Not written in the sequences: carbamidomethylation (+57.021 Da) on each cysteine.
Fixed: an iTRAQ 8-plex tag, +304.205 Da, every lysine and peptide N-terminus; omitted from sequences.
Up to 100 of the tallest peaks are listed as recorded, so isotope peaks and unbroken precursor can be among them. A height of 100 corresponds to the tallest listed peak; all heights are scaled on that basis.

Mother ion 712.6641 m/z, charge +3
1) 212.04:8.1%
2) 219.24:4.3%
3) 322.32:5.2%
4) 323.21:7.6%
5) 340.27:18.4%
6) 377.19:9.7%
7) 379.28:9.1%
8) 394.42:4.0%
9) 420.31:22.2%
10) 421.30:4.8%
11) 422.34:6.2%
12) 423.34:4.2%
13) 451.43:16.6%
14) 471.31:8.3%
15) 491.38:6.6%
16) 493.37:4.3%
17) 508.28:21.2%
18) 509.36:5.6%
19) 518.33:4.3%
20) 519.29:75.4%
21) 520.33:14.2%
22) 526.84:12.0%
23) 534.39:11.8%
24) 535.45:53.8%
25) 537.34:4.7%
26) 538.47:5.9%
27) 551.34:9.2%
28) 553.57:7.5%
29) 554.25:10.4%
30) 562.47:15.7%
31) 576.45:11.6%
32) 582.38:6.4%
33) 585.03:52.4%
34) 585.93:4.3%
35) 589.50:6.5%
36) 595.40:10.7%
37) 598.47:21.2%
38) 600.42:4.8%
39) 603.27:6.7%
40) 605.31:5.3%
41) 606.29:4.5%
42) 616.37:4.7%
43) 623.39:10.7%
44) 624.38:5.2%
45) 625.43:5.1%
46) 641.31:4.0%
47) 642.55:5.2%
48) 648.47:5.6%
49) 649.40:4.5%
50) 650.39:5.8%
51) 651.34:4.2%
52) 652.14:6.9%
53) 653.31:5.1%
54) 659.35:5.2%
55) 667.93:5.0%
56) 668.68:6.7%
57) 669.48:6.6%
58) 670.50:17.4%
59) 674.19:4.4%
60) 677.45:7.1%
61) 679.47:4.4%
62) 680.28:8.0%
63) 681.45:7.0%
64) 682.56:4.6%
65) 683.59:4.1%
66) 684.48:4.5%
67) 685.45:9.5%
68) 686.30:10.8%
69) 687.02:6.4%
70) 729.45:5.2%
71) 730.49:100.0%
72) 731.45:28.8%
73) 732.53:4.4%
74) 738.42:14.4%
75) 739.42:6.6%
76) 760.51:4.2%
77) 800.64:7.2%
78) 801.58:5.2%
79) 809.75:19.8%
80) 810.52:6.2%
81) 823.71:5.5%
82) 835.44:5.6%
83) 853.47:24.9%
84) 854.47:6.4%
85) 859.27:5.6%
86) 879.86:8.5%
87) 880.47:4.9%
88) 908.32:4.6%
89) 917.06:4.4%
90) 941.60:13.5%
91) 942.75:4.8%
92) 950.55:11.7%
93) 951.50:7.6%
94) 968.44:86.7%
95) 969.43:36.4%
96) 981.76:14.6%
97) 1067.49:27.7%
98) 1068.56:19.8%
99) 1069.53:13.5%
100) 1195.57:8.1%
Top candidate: DVPNPNQVDDDDEGFR (confident, 99%)
Modifications: only the fixed ones | Cleavages seen: 14 of 15 | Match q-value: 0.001 | Source protein: Nuclear cap-binding protein subunit 1 (Ncbp1, Q56A27) | Neutral mass: 2134.970 Da
Labelled peaks:
322.32 y2
379.28 y3
420.31 b1
421.30 b1 isotope
471.31 b6(2+)
508.28 y4
509.36 y4 isotope
519.29 b2
520.33 b2 isotope
534.39 y9(2+)
535.45 b7(2+)
585.03 b8(2+)
598.47 y10(2+) or b3-H2O
605.31 y5-H2O
616.37 b3
623.39 y5
624.38 y5 isotope
730.49 b4
731.45 b4 isotope
738.42 y6
739.42 y6 isotope
809.75 y14(2+)
835.44 y7-H2O
853.47 y7
854.47 y7 isotope
879.86 b13(2+)
941.60 b6
942.75 b6 isotope
968.44 y8
969.43 y8 isotope
981.76 b15(2+)
1067.49 y9
1068.56 y9 isotope
1195.57 y10

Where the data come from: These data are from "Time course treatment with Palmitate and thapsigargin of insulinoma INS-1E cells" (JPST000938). The analysed material came from Rattus rattus. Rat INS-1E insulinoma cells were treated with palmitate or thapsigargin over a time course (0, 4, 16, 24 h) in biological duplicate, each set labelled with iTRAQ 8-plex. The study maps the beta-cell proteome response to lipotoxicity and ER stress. Sample details: material: INS-1E insulinoma cells; strain: INS-1E. Digested with trypsin. Instrument: LTQ Orbitrap Velos (fragmentation by CID). MS2 resolution: low (0.5 m/z tolerance).